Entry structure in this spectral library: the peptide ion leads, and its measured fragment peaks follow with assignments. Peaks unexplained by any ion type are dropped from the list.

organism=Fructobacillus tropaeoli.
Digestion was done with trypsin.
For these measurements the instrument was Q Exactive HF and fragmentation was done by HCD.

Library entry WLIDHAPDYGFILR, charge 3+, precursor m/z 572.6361
70.066 = 600 <imm P>
86.097 = 1000 <imm L/I>
110.071 = 436 <imm H>
120.081 = 940 <imm F>
136.076 = 412 <imm Y>
159.091 = 796 <imm W>
175.119 = 207 <y1+>
181.109 = 77 <internal-HA-CO>
201.123 = 62 <internal-ID-CO>
209.103 = 192 <internal-HA>
213.087 = 117 <internal-PD>
225.098 = 74 <internal-DH-CO>
229.118 = 58 <internal-ID>
253.093 = 160 <internal-DH>
272.176 = 421 <a2+>
288.204 = 97 <y2+>
300.171 = 62 <b2+>
324.129 = 126 <internal-DHA>
366.177 = 211 <internal-IDH>
401.286 = 162 <y3+>
437.214 = 123 <internal-IDHA>
548.354 = 73 <y4+>
605.378 = 222 <y5+>
768.440 = 104 <y6+>
Reliability: confident